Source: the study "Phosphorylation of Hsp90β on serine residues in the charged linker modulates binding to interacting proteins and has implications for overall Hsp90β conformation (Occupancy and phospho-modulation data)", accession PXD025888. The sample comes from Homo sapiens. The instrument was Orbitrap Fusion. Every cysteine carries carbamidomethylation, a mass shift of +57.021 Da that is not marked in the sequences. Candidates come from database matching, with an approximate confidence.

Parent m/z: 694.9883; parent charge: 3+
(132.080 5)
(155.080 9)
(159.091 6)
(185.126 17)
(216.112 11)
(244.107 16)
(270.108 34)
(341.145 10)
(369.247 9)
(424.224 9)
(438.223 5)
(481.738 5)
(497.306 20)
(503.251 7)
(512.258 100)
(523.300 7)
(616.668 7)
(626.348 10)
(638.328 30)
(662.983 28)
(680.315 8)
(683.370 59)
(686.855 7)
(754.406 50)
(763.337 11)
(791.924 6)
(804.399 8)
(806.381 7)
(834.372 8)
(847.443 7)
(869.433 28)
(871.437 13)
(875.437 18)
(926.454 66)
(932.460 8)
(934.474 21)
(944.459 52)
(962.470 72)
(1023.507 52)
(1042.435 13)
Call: GWLR[Label:13C(6)15N(4)]DPS[Phospho]ASPGDAGEQAIR[Label:13C(6)15N(4)] (0.95)
Monoisotopic mass: 2081.9435 Da | Mass error: -0.2 ppm | Explained intensity: 80% | Protein match: Vinculin (VCL, P18206) | Location: 282-300 | Protein's organism: Homo sapiens | Order not fixed by the main ion series: G1-W2, L3-R4, P6-S9, A17-I18
Peak labels:
- y1+, 185.126
- y3+, 369.247
- y4+, 497.306
- y5+, 626.348
- y6+, 683.370
- y7+, 754.406
- y8+, 869.433
- y9+, 926.454
- y10+, 1023.507
- y10++, 512.258
- b2+, 244.107
- b4+, 523.300
- b5+, 638.328
- y10-H2O++, 503.251
- y17-H3PO4++, 871.437
- b7-H3PO4+, 804.399
- b8-H3PO4+, 875.437
- b8-H3PO4++, 438.223
- b9-H3PO4+, 962.470
- b9-H2O+, 1042.435
- b9-H3PO4++, 481.738
- b14-H3PO4++, 680.315
- a2+, 216.112
- int PG, 155.080
- int PGD, 270.108
- int PGDA, 341.145
- imm W, 159.091